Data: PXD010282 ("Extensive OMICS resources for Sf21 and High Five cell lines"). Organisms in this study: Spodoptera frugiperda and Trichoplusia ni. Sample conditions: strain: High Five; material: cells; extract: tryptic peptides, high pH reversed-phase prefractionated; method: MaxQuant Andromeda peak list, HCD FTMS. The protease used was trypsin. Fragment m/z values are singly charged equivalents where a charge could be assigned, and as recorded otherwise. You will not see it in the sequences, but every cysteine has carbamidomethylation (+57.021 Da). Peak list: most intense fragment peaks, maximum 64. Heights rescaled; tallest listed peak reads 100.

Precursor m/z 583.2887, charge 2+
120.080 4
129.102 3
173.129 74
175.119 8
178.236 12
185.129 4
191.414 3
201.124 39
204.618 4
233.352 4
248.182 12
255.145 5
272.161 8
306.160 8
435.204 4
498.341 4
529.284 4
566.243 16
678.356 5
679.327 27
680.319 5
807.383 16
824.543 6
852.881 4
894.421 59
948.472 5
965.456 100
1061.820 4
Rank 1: SLASQLMEMR
Confidence in the match: 0.85
Next best: SLASQIMEMR (prob. 0.10)
Modifications: none | Molecular formula: C47H84N14O16S2 | Calculated mass: 1164.5631 Da | Precursor error: -0.2 ppm | Bonds covered: 8 of 9
Explained peaks (first sequence): 175.119 -> y1, 306.160 -> y2, 435.204 -> y3, 566.243 -> y4, 679.327 -> y5, 807.383 -> y6, 894.421 -> y7, 965.456 -> y8, 201.124 -> b2, 272.161 -> b3, 173.129 -> a2, 185.129 -> internal-LA